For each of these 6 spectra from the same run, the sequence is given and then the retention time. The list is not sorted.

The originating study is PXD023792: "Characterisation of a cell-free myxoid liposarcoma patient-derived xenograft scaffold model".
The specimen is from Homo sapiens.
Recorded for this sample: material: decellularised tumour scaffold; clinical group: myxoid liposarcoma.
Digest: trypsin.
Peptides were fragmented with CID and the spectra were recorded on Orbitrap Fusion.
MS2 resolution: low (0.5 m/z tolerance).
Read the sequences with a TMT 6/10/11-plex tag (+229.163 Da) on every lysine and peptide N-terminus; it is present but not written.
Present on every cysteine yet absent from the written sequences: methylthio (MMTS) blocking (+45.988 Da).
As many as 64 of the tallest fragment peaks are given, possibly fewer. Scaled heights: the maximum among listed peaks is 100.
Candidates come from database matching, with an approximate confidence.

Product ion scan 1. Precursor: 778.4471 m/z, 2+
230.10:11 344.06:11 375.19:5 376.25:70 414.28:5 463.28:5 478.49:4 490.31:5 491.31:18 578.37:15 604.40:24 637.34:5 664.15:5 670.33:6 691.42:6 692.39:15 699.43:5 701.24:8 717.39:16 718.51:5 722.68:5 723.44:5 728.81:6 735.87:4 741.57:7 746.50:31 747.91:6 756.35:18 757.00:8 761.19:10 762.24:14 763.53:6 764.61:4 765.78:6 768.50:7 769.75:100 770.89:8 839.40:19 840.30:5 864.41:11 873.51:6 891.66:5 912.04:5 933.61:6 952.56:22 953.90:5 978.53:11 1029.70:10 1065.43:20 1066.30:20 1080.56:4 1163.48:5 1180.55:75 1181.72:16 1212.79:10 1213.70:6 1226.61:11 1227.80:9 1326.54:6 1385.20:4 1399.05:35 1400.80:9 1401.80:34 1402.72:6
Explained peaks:
parent-H2O²⁺ 769.75
b8 1180.55
y1 376.25
y3 604.40
b6 952.56
b7 or y7 1065.43
b5 839.40
y2 or b2 491.31
b8 isotope 1181.72
y4 717.39
b3 578.37
b4 692.39
b1 344.06
y5 864.41
y6 978.53
y8 1212.79
y8 isotope 1213.70
a2 463.28
b5 isotope 840.30
y4-H2O 699.43
b8-NH3 1163.48
y4 isotope 718.51
Putative peptide: NFSNFILDK - 0.99
Retention time: 75.9 min

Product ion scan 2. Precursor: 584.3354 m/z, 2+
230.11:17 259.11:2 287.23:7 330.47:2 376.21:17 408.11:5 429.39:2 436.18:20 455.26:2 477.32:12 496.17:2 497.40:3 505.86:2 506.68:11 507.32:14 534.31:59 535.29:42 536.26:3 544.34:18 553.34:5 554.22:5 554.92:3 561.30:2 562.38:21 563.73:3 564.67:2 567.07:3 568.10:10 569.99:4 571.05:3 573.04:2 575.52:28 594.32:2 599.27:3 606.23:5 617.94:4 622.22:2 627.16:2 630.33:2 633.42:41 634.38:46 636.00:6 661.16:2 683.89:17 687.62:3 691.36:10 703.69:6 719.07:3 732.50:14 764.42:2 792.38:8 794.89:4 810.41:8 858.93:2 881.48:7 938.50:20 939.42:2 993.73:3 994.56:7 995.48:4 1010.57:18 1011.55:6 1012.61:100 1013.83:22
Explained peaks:
y3 534.31
b4 634.38
y4 633.42
parent-H2O²⁺ 575.52
b2 436.18
y1 376.21
a3 507.32
y5 732.50
y2 477.32
b5 691.36
b6 792.38
y6 881.48
b1 287.23
a2 408.11
a6 764.42
a1 259.11
Putative peptide: GCVVGTK - 0.99
Retention time: 48.7 min

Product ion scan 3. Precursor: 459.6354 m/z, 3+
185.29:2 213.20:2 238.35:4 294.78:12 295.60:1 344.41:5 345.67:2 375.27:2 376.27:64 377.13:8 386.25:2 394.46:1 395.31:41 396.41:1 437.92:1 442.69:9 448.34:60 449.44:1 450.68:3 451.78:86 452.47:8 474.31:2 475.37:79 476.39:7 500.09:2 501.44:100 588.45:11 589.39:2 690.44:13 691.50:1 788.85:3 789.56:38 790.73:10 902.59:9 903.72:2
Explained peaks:
b7²⁺ 501.44
b6²⁺ 451.78
y2 475.37
y1 376.27
b2 448.34
b5²⁺ 395.31
b5 789.56
b4 690.44
y3²⁺ 294.78
y3 588.45
b5 isotope 790.73
b6-H2O²⁺ 442.69
b6 902.59
y1 isotope 377.13
y2 isotope 476.39
y4²⁺ 344.41
y2²⁺ 238.35
b5-H2O²⁺ 386.25
y3 isotope 589.39
b6 isotope 903.72
b4 isotope 691.50
b2 isotope 449.44
Putative peptide: AFLEVLVK - 0.99
Retention time: 85.4 min

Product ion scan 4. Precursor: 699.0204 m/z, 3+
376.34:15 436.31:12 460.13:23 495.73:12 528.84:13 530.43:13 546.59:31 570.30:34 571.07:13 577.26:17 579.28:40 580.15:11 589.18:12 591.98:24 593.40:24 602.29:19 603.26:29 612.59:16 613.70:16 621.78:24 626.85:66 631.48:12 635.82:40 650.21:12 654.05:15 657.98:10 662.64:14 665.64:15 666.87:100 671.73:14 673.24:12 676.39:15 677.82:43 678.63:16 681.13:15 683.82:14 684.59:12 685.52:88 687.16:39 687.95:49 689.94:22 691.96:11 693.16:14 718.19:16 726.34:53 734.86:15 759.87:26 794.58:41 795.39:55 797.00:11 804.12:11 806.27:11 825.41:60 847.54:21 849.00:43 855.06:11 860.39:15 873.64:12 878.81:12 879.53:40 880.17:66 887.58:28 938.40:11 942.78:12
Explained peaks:
b11²⁺ 685.52
y5 825.41
y4 726.34
b10²⁺ 635.82
b9²⁺ 579.28
b12²⁺ 759.87
y3 or y8²⁺ 577.26
b14²⁺ or y14²⁺ 860.39
y1 376.34
parent-H2O³⁺ 693.16
b8²⁺ 528.84
b6²⁺ 436.31
y6 938.40
Putative peptide: FNAHGDANTIVCNSK - 0.99
Retention time: 53.6 min

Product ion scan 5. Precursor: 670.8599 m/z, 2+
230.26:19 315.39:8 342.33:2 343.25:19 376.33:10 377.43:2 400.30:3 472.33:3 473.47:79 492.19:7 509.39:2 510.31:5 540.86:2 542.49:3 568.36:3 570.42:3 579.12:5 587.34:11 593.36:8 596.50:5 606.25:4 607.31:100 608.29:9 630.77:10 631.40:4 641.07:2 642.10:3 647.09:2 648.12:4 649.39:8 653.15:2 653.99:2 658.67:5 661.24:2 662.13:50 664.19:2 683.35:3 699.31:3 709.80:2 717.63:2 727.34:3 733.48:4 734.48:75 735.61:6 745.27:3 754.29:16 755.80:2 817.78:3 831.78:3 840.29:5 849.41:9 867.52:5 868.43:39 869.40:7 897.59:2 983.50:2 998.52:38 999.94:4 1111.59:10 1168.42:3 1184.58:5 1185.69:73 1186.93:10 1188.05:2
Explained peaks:
b3 607.31
y2 473.47
y4 734.48
parent-H2O²⁺ 662.13
b5 868.43
y6 998.52
b1 343.25
b4 754.29
y3 587.34
y1 376.33
y5 849.41
b3 isotope 608.29
a1 315.39
b2 492.19
b5 isotope 869.40
y4 isotope 735.61
y3-NH3 570.42
y1 isotope 377.43
Putative peptide: LCDFNPK - 0.99
Retention time: 69.9 min

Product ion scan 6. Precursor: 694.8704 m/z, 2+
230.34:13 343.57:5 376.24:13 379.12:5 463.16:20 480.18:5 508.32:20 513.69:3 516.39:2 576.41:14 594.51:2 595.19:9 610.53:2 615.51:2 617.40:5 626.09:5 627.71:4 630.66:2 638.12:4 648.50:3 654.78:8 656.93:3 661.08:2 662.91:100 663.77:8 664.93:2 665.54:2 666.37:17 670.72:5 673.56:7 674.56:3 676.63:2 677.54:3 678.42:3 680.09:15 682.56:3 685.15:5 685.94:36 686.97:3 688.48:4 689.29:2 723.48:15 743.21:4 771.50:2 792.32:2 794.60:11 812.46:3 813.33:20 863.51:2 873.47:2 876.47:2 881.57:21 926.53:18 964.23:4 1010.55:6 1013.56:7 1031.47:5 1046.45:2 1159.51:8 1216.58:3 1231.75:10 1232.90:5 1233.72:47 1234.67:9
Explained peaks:
parent-H2O²⁺ 685.94
y6 881.57
y2 463.16
b5 813.33
b2 508.32
b6 926.53
b4 666.37
y4 723.48
y3 576.41
y1 376.24
y5 794.60
b3 595.19
b7 1013.56
y7 1010.55
a2 480.18
b1 379.12
y6-H2O 863.51
Putative peptide: CESAFLSK - 0.99
Retention time: 65.3 min